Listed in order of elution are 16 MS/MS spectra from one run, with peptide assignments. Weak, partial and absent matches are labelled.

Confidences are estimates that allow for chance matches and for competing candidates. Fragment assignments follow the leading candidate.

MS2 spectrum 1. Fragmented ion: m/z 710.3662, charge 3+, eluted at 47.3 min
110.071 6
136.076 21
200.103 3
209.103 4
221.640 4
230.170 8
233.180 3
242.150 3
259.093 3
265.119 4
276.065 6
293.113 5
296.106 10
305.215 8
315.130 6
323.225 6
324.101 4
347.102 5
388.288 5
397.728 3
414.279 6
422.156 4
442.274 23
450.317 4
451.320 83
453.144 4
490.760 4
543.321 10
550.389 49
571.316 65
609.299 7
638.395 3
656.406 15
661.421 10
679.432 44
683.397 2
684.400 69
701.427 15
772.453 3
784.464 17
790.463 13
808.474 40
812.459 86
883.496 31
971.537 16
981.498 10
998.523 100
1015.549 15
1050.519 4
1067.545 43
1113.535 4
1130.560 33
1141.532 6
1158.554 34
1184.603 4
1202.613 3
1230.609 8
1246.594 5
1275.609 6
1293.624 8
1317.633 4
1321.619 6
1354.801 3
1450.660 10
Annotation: 110.07 imm(H) | 136.08 imm(Y) | 200.10 int(QA) | 221.64 b1++ | 242.15 int(LQ) | 259.09 int(EE) | 265.12 int(YE-CO) | 276.07 int(N(deam)C(cam)) | 293.11 int(YE) | 296.11 int(C(cam)Y-CO) | 305.22 tag ion | 315.13 int(QAN(deam)) | 324.10 int(C(cam)Y) | 347.10 int(AN(deam)C(cam)) | 397.73 b4-H2O++ | 414.28 a1+ | 422.16 int(YEE) | 442.27 b1+ | 451.32 y1+ | 453.14 int(C(cam)YE) | 490.76 b6-H2O++ | 543.32 a2+ | 550.39 y2+ | 571.32 b2+ | 656.41 a3+ | 661.42 y3-H2O+ | 679.43 y3+ | 684.40 b3+ | 784.46 a4+ | 790.46 y4-H2O+ | 808.47 y4+ | 812.46 b4+ | 883.50 b5+ | 971.54 y5+ | 981.50 b6-NH3+ | 998.52 b6+ | 1130.56 a7+ | 1141.53 b7-NH3+ | 1158.55 b7+ | 1246.59 y7+ | 1293.62 a8+ | 1317.63 y8+ | 1321.62 b8+ | 1450.66 b9+
Match: (tmtpro)-HELQAN(deam)C(cam)YEEVK(tmtpro)
Reliability: 0.99
Other contenders: n/a
Backbone bonds with an ion: 11 of 11 | Observed mass: 2128.077 Da

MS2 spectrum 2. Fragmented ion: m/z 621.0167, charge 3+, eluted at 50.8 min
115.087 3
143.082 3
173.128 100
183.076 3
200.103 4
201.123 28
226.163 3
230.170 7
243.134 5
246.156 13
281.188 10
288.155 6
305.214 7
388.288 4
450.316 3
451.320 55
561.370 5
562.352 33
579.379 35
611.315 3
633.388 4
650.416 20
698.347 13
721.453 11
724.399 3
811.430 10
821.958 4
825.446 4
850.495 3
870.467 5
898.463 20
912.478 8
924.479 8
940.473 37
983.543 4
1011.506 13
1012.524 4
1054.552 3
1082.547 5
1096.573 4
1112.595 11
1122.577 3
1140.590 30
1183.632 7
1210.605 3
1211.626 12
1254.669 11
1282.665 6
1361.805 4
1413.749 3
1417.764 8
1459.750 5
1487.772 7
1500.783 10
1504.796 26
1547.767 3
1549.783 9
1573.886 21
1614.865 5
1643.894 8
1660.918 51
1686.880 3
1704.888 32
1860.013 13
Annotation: 115.09 int(AA-CO) | 143.08 int(AA) | 173.13 a2+ | 200.10 int(AQ) | 201.12 b2+ | 226.16 y1++ | 243.13 int(LE) | 288.16 b3+ | 305.21 tag ion | 451.32 y1+ | 561.37 y2-H2O+ | 562.35 y2-NH3+ | 579.38 y2+ | 611.32 int(PDRLE) | 633.39 y3-NH3+ | 650.42 y3+ | 721.45 y4+ | 724.40 int(PDRLEL) | 821.96 y12-H2O++ | 850.50 y5+ | 870.47 a8+ | 898.46 b8+ | 1112.60 a10+ | 1122.58 b10-H2O+ | 1140.59 b10+ | 1183.63 a11+ | 1211.63 b11+ | 1254.67 a12+ | 1282.67 b12+ | 1361.81 y9+ | 1573.89 y11+ | 1643.89 y12-NH3+ | 1660.92 y12+
Match: TVSPDRLELEAAQK(tmtpro)
Reliability: 0.99
Other contenders: n/a
Backbone bonds with an ion: 9 of 13 | Observed mass: 1860.028 Da

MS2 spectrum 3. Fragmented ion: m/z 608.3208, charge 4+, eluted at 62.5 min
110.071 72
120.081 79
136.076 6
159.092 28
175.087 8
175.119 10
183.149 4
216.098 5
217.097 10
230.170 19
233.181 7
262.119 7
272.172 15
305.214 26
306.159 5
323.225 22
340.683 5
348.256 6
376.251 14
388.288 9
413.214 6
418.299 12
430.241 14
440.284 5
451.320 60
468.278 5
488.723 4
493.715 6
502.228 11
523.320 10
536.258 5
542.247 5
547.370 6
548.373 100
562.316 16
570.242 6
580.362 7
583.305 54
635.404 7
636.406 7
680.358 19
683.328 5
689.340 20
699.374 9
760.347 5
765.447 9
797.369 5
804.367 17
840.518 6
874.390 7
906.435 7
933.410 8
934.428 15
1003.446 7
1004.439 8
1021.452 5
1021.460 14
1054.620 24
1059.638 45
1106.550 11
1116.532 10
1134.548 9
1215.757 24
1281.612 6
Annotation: 110.07 imm(H) | 120.08 imm(F) | 159.09 imm(W) | 216.10 int(TN) | 262.12 b2+ | 305.21 tag ion | 451.32 y1+ | 502.23 b10-H2O++ | 542.25 a6+ | 548.37 y2+ | 570.24 b6+ | 635.40 y3+ | 683.33 b7+ | 797.37 b8+ | 906.44 a9+ | 934.43 b9+ | 1003.45 b10-H2O+ | 1004.44 b10-NH3+ | 1021.46 b10+ | 1106.55 a11+ | 1116.53 b11-H2O+ | 1134.55 b11+ | 1281.61 b12+
Match: FNGGGHINHSIFWTNLSPK(tmtpro)
Reliability: 0.99
Other contenders: n/a
Backbone bonds with an ion: 11 of 18 | Observed mass: 2429.254 Da

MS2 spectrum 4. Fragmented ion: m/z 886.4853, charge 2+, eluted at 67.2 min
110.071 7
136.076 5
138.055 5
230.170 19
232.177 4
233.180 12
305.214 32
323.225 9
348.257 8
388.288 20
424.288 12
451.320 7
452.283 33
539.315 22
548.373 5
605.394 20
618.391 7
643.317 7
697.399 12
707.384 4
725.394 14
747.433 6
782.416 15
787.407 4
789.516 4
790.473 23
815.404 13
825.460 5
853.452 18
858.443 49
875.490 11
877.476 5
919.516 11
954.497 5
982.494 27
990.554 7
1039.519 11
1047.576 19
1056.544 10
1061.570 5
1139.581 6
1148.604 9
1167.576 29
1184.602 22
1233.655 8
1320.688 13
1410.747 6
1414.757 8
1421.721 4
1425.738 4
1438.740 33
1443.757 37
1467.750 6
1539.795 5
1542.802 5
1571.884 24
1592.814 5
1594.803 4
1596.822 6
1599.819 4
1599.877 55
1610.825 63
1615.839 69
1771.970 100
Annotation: 305.21 tag ion | 424.29 a1+ | 452.28 b1+ | 539.32 b2+ | 605.39 y3+ | 618.39 int(GQK(tmtpro)) | 697.40 a3+ | 707.38 b3-H2O+ | 725.39 b3+ | 747.43 int(EGQK(tmtpro)) | 782.42 b4+ | 790.47 y5+ | 825.46 a5+ | 853.45 b5+ | 877.48 parent-H2O++ | 919.52 y6+ | 954.50 a6+ | 982.49 b6+ | 990.55 y7+ | 1039.52 b7+ | 1047.58 y8+ | 1139.58 a8+ | 1167.58 b8+ | 1233.66 y9+ | 1320.69 y10+ | 1571.88 a9+ | 1599.88 b9+ | 1771.97 parent+
Match: (tmtpro)-FSWGAEGQK(tmtpro)PG
Reliability: 0.99
Other contenders: n/a
Backbone bonds with an ion: 9 of 10 | Observed mass: 1770.956 Da | Peptide ends: one end was not made by the enzyme

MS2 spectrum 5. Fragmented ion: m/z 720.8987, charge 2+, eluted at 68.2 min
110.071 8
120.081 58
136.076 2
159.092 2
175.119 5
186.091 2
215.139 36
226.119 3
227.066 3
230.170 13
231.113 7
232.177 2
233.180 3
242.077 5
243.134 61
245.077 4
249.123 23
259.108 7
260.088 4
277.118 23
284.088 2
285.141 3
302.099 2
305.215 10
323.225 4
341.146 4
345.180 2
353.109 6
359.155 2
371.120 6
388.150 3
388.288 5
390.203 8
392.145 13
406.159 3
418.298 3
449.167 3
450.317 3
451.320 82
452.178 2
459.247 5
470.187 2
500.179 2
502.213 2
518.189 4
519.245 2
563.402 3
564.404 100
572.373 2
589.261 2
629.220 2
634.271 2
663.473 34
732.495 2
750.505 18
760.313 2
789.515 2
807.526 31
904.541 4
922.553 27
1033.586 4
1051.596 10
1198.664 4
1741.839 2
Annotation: 120.08 imm(F) | 215.14 a2+ | 227.07 int(ED-H2O) | 242.08 int(DGS-H2O) | 243.13 b2+ | 245.08 int(ED) | 249.12 int(EF-CO) | 259.11 int(EF-H2O) | 260.09 int(DGS) | 277.12 int(EF) | 284.09 int(EDG-H2O) | 302.10 int(EDG) | 305.22 tag ion | 359.16 int(DGSV) | 388.15 int(EFE-H2O) | 390.20 b3+ | 392.15 int(FED) | 406.16 int(EFE) | 449.17 int(FEDG) | 451.32 y1+ | 519.25 b4+ | 564.40 y2+ | 634.27 b5+ | 663.47 y3+ | 732.50 y4-H2O+ | 750.51 y4+ | 760.31 b7-H2O+ | 789.52 y5-H2O+ | 807.53 y5+ | 904.54 y6-H2O+ | 922.55 y6+ | 1033.59 y7-H2O+ | 1051.60 y7+ | 1198.66 y8+
Match: LEFEDGSVLK(tmtpro)
Reliability: 0.99
Other contenders: n/a
Backbone bonds with an ion: 8 of 9 | Observed mass: 1439.783 Da

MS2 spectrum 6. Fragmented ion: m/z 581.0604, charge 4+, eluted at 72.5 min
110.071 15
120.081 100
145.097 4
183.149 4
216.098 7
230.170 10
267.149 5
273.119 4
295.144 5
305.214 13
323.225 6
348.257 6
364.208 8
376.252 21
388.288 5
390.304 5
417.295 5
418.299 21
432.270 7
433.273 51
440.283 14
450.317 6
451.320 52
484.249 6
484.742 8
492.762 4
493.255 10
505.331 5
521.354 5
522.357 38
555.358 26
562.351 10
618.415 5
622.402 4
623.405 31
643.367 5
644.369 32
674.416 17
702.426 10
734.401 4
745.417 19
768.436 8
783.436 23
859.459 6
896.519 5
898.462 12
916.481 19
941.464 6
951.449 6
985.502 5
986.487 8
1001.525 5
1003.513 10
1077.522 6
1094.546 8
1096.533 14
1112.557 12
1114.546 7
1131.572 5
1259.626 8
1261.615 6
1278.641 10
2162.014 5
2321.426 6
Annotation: 120.08 imm(F) | 216.10 int(NT) | 267.15 int(FF-CO) | 273.12 int(TNG) | 295.14 int(FF) | 305.21 tag ion | 348.26 a1+ | 376.25 b1+ | 433.27 b2+ | 451.32 y1+ | 505.33 y2-NH3+ | 522.36 y2+ | 623.41 y3+ | 644.37 b4+ | 745.42 b5+ | 783.44 y4+ | 859.46 b6+ | 896.52 y5+ | 898.46 b7-H2O+ | 916.48 b7+ | 985.50 b8-H2O+ | 986.49 b8-NH3+ | 1003.51 b8+ | 1114.55 b9-NH3+ | 1131.57 b9+ | 1261.62 b10-NH3+ | 1278.64 b10+
Match: (tmtpro)-AGPNTNGSQFFIC(cam)TAK(tmtpro)
Reliability: 0.99
Other contenders: n/a
Backbone bonds with an ion: 14 of 15 | Observed mass: 2320.212 Da | Peptide ends: one end was not made by the enzyme

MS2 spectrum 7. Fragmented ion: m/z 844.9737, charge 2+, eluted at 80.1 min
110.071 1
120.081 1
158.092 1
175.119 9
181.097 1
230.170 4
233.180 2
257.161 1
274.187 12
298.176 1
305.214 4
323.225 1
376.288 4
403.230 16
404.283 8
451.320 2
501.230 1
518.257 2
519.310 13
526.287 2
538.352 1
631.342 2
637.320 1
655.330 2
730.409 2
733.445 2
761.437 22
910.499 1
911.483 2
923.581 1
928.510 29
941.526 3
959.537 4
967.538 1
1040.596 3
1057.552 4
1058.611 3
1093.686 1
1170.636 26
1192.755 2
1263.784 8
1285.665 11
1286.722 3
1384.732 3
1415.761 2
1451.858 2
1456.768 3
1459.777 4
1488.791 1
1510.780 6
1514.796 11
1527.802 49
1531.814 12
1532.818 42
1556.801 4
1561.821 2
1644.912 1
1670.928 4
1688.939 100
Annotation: 158.09 y1-NH3+ | 175.12 y1+ | 257.16 y2-NH3+ | 274.19 y2+ | 298.18 int(PTV) | 305.21 tag ion | 376.29 a1+ | 403.23 y3+ | 404.28 b1+ | 501.23 y4-NH3+ | 518.26 y4+ | 519.31 b2+ | 526.29 int(PTVID) | 631.34 y5+ | 655.33 int(PTVIDE) | 730.41 y6+ | 733.45 a4+ | 761.44 b4+ | 910.50 y8-H2O+ | 911.48 y8-NH3+ | 928.51 y8+ | 941.53 b6-H2O+ | 959.54 b6+ | 1040.60 b7-H2O+ | 1057.55 y9+ | 1058.61 b7+ | 1170.64 y10+ | 1285.67 y11+ | 1286.72 b9+ | 1415.76 b10+ | 1688.94 parent+
Match: (tmtpro)-VDLEPTVIDEVR
Reliability: 0.99
Other contenders: n/a
Backbone bonds with an ion: 10 of 11 | Observed mass: 1687.933 Da | Peptide ends: one end was not made by the enzyme

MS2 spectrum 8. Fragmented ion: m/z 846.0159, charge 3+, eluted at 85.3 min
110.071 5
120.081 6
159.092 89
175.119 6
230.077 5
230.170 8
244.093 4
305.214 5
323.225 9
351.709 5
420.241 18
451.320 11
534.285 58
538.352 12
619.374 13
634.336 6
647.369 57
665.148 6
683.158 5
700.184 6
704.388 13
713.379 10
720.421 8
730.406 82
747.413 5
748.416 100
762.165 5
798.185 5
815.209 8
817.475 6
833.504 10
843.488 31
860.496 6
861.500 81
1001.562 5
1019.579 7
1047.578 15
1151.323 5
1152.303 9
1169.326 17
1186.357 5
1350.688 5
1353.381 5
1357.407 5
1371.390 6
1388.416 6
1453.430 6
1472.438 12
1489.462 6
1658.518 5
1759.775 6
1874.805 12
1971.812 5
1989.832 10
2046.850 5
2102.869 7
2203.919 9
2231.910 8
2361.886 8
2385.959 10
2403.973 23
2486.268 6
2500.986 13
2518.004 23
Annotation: 159.09 imm(W) | 230.08 y2-NH3+ | 244.09 int(DQ) | 305.21 tag ion | 420.24 b1+ | 534.29 b2+ | 619.37 a3+ | 647.37 b3+ | 720.42 a4+ | 730.41 b4-H2O+ | 748.42 b4+ | 833.50 a5+ | 843.49 b5-H2O+ | 861.50 b5+ | 1019.58 a6+ | 1047.58 b6+ | 1169.33 y11-NH3+ | 1186.36 y11+ | 1350.69 b9+ | 1371.39 y13-NH3+ | 1388.42 y13+ | 1472.44 y14-NH3+ | 1489.46 y14+ | 1658.52 y15-NH3+ | 1759.78 b12+ | 1874.81 b13+ | 1971.81 b14-H2O+ | 1989.83 b14+ | 2046.85 b15+ | 2385.96 b19-H2O+ | 2403.97 b19+
Match: (tmtpro)-DNLTLWTSDQQDDDGGEGNN with a calcium ion in place of two protons (+37.947 Da) (unlocalised)
Reliability: 0.90
Other contenders: n/a
Observed mass: 2535.026 Da

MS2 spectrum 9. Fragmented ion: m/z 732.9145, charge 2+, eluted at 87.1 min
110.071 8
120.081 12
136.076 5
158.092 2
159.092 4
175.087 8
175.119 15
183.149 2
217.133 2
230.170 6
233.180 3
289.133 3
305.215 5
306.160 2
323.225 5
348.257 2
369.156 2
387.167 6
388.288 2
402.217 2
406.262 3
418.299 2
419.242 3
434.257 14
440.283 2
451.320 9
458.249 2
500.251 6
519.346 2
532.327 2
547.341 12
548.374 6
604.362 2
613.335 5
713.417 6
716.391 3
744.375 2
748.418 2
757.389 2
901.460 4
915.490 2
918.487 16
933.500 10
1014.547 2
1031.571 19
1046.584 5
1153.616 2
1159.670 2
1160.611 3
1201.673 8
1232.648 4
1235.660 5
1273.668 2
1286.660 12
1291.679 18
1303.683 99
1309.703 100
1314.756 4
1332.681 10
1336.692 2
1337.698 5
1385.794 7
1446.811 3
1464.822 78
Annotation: 158.09 y1-NH3+ | 159.09 imm(W) | 175.12 y1+ | 289.13 y2-NH3+ | 305.22 tag ion | 306.16 y2+ | 369.16 int(PSW(ox)-H2O) | 387.17 int(PSW(ox)) | 402.22 y3-NH3+ | 406.26 a1+ | 419.24 y3+ | 434.26 b1+ | 500.25 int(LPSW(ox)) | 519.35 a2+ | 532.33 y4+ | 547.34 b2+ | 613.34 int(PSW(ox)IL) | 713.42 b4-H2O+ | 744.38 int(PSW(ox)ILM) | 901.46 y7-NH3+ | 915.49 b5-H2O+ | 918.49 y7+ | 933.50 b5+ | 1014.55 y8-NH3+ | 1031.57 y8+ | 1046.58 b6+ | 1159.67 b7+ | 1464.82 parent+
Match: (tmtpro)-ELPSW(ox)ILMR
Reliability: 0.75
Other contenders: n/a
Observed mass: 1463.814 Da

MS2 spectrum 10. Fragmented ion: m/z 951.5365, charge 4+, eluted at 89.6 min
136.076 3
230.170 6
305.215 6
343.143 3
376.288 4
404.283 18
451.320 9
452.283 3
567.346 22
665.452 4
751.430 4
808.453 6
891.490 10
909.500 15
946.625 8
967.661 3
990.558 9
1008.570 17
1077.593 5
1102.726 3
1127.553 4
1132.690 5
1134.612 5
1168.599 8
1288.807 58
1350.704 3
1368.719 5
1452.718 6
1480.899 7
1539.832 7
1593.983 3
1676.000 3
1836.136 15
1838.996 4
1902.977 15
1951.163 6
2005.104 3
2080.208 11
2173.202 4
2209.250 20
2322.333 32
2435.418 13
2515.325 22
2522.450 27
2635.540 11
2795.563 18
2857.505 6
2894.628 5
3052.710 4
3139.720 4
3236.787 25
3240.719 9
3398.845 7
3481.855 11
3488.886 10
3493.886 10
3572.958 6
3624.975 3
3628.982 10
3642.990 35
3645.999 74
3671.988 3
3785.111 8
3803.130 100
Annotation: 136.08 imm(Y) | 305.22 tag ion | 376.29 a1+ | 404.28 b1+ | 451.32 y1+ | 567.35 b2+ | 665.45 y3+ | 751.43 b4+ | 808.45 b5+ | 891.49 b6-H2O+ | 909.50 b6+ | 946.63 y6+ | 990.56 b7-H2O+ | 1008.57 b7+ | 1102.73 y7+ | 1168.60 b8+ | 1288.81 y8+ | 1350.70 b10-H2O+ | 1368.72 b10+ | 1836.14 y10+ | 1951.16 y11+ | 2080.21 y12+ | 2209.25 y13+ | 2322.33 y14+ | 2435.42 y15+ | 2515.33 b17+ | 2522.45 y16+ | 2635.54 y17+ | 2795.56 y18+ | 2857.51 b19+ | 2894.63 y19+ | 3052.71 y21+ | 3139.72 y22+ | 3236.79 y23+ | 3803.13 parent+
Match: (tmtpro)-VYPSGTVC(cam)LSILEEDK(tmtpro)DWRPAITIK(tmtpro)
Reliability: 0.99
Other contenders: n/a
Backbone bonds with an ion: 20 of 24 | Observed mass: 3802.117 Da | Peptide ends: one end was not made by the enzyme

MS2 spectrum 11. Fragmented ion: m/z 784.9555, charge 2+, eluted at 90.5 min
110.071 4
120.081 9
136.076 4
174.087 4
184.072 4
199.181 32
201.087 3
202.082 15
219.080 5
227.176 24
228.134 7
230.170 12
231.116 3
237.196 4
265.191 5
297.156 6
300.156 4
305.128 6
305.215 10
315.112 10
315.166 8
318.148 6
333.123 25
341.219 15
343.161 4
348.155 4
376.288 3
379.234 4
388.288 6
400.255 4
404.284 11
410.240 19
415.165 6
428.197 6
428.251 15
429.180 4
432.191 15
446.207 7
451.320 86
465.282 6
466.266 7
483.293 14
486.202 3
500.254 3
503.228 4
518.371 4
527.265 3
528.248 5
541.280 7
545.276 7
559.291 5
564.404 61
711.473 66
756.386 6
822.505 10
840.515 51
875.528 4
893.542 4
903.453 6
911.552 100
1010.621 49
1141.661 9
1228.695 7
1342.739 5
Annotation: 120.08 imm(F) | 174.09 int(NS-CO) | 184.07 int(NS-H2O) | 199.18 a2+ | 201.09 int(AE) | 202.08 int(NS) | 219.08 int(SM) | 227.18 b2+ | 228.13 int(IN) | 231.12 int(MV) | 297.16 int(INS-H2O) | 300.16 int(VAE) | 305.22 tag ion | 315.11 int(NSM-H2O) | 315.17 int(INS) | 318.15 int(SMV) | 333.12 int(NSM) | 341.22 b3+ | 348.16 int(AEF) | 400.26 a4+ | 410.24 b4-H2O+ | 428.25 b4+ | 432.19 int(NSMV) | 446.21 int(INSM) | 451.32 y1+ | 541.28 b5-H2O+ | 559.29 b5+ | 564.40 y2+ | 711.47 y3+ | 822.51 y4-H2O+ | 840.52 y4+ | 893.54 y5-H2O+ | 911.55 y5+ | 1010.62 y6+ | 1141.66 y7+ | 1228.70 y8+ | 1342.74 y9+
Match: LINSMVAEFLK(tmtpro)
Reliability: 0.99
Other contenders: n/a
Backbone bonds with an ion: 9 of 10 | Observed mass: 1567.896 Da

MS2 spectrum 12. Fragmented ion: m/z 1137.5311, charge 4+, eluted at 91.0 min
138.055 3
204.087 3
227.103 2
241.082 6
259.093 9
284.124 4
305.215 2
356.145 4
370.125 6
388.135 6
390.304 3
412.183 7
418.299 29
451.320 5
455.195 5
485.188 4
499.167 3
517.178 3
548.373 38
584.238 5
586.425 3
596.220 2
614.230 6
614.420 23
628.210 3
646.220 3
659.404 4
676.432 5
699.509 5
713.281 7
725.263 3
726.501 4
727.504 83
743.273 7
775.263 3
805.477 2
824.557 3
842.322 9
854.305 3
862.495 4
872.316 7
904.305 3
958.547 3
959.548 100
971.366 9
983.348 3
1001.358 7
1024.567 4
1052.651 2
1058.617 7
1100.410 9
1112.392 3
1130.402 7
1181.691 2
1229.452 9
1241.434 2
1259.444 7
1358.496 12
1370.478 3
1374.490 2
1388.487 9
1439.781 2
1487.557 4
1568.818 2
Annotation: 241.08 int(EE-H2O) | 259.09 int(EE) | 284.12 int(PGE) | 305.22 tag ion | 370.13 int(EEE-H2O) | 388.14 int(EEE) | 390.30 a1+ | 412.18 int(PGEQ) | 418.30 b1+ | 451.32 y1+ | 455.20 int(PPME) | 517.18 int(EEEE) | 548.37 y2+ | 584.24 int(PPMEE) | 586.43 a3+ | 614.42 b3+ | 659.40 y3-NH3+ | 676.43 y3+ | 699.51 a4+ | 713.28 int(PPMEEE) | 727.50 b4+ | 805.48 y4+ | 824.56 b5+ | 862.50 y5+ | 959.55 y6+ | 1052.65 b7+ | 1058.62 y7+ | 1181.69 b8+ | 1439.78 b10+ | 1568.82 b11+
Match: (tmtpro)-LPVLPPMEEEEEEEEP(ox)EEEEEEEEEEVPGEQPK(tmtpro) selected as M+1
Reliability: 0.90
Other contenders: n/a
Backbone bonds with an ion: 15 of 32 | Observed mass: 4546.095 Da (M+1 peak)

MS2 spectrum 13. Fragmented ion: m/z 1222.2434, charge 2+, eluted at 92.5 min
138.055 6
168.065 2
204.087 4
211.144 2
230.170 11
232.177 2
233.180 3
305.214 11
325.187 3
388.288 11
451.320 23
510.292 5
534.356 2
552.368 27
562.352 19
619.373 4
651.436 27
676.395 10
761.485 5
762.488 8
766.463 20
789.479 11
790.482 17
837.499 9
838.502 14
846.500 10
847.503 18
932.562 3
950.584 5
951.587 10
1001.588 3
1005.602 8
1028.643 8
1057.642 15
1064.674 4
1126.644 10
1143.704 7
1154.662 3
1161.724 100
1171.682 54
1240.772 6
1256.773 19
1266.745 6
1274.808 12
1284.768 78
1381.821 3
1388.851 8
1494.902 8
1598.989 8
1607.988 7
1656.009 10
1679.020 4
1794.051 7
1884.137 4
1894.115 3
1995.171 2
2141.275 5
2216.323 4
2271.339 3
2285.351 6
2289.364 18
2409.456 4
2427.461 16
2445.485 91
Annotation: 305.21 tag ion | 325.19 int(PLN) | 451.32 y1+ | 510.29 int(PLLAD) | 534.36 a2+ | 552.37 y2+ | 562.35 b2+ | 619.37 b3+ | 651.44 y3+ | 676.40 b4+ | 761.49 a5+ | 766.46 y4+ | 789.48 b5+ | 837.50 y5+ | 846.50 b6+ | 950.58 y6+ | 1143.70 y8-NH3+ | 1256.77 y9-NH3+ | 1266.75 b10-NH3+
Match: K(tmtpro)EGGLGPLNIPLLADVTK(tmtpro)
Reliability: 0.65
Other contenders: (tmtpro)-KEGGLGPLNIPLLADVTK(tmtpro) (0.35)
Observed mass: 2442.472 Da

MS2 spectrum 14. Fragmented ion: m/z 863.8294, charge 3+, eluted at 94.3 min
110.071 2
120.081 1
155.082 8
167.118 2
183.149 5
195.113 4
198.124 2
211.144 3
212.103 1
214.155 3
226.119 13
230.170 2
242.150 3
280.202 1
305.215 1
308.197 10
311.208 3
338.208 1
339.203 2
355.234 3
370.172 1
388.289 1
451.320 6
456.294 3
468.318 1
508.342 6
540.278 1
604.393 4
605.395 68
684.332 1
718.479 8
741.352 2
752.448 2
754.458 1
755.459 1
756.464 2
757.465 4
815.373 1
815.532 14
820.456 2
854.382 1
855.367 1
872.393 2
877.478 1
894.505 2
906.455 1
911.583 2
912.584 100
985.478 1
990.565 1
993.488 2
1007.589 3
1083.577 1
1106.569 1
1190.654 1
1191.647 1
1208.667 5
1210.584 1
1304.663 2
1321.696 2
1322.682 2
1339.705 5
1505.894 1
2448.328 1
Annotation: 155.08 int(GP) | 167.12 int(PP-CO) | 183.15 int(LP-CO) | 195.11 int(PP) | 211.14 int(LP) | 212.10 int(PN) | 214.16 a2+ | 226.12 int(PGA) | 242.15 b2+ | 305.22 tag ion | 308.20 int(LPP) | 338.21 b3-NH3+ | 339.20 int(PGAL) | 355.23 b3+ | 370.17 int(GPNT) | 451.32 y1+ | 468.32 b4+ | 508.34 y2+ | 605.40 y3+ | 718.48 y4+ | 815.53 y5+ | 820.46 b8-NH3+ | 877.48 b9-NH3+ | 894.51 b9+ | 912.58 y6+ | 990.57 b10-NH3+ | 1007.59 b10+ | 1190.65 b13-H2O+ | 1191.65 b13-NH3+ | 1208.67 b13+ | 1321.70 b14-H2O+ | 1322.68 b14-NH3+ | 1339.71 b14+
Match: QILLGPNTGLSGGMPGALPPLPGK(tmtpro)
Reliability: 0.99
Other contenders: n/a
Backbone bonds with an ion: 13 of 23 | Observed mass: 2588.466 Da

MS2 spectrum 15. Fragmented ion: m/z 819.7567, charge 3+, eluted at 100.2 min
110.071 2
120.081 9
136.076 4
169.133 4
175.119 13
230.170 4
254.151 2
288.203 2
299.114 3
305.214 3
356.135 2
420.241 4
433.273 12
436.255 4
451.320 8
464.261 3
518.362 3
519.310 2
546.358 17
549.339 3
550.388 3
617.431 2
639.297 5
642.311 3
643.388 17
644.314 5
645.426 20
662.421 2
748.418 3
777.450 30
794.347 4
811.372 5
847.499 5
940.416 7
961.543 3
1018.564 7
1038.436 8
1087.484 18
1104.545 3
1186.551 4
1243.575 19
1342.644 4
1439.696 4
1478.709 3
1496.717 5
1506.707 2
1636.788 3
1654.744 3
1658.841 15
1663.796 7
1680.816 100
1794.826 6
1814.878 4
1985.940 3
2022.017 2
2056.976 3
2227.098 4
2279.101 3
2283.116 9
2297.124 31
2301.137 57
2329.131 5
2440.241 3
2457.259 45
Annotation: 175.12 y1+ | 288.20 y2+ | 305.21 tag ion | 436.26 b1+ | 549.34 b2+ | 643.39 y6+ | 662.42 b3+ | 1104.55 y10+ | 1658.84 y16+ | 1814.88 b14+ | 1985.94 b16+ | 2022.02 y19+ | 2056.98 b17+ | 2457.26 parent+
Match: (tmtpro)-MLLDPMGGIVMTNDGNAILR plus a sodium ion in place of a proton (+21.982 Da), site not determined
Reliability: 0.40
Other contenders: n/a
Observed mass: 2456.248 Da

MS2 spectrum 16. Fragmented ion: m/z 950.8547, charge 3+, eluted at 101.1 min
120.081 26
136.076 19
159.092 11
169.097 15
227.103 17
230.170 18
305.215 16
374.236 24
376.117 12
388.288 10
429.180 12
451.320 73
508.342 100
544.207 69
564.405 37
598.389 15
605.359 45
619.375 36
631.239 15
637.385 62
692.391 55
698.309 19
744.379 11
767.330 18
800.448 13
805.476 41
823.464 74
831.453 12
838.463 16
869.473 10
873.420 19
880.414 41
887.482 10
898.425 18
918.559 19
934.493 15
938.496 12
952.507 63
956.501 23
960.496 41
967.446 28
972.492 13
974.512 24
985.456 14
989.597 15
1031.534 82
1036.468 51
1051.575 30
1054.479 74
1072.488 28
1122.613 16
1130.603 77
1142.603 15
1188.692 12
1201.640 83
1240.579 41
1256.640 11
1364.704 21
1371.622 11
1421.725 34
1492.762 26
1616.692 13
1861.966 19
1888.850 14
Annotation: 136.08 imm(Y) | 305.22 tag ion | 451.32 y1+ | 605.36 y3+ | 619.38 b3+ | 692.39 y4+ | 805.48 y5+ | 831.45 b5+ | 918.56 y6+ | 960.50 b6+ | 989.60 y7+ | 1031.53 b7+ | 1130.60 b8+ | 1188.69 y9+ | 1201.64 b9+ | 1364.70 b10+ | 1421.73 b11+ | 1492.76 b12+ | 1861.97 b16+
Match: (tmtpro)-SINPDEAVAYGAAVQAAILSGD(-h2o)K(tmtpro)
Reliability: 0.85
Other contenders: n/a
Backbone bonds with an ion: 16 of 22 | Observed mass: 2849.542 Da

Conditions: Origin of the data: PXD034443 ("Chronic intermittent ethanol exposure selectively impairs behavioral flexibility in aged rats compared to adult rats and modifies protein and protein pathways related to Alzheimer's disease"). Sampled organism(s): Rattus norvegicus. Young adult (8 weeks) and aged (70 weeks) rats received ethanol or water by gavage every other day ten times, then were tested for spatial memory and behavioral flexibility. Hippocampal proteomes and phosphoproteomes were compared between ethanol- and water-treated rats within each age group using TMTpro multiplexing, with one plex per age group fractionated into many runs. The peptides result from digestion with trypsin. Source instrument: Q Exactive HF.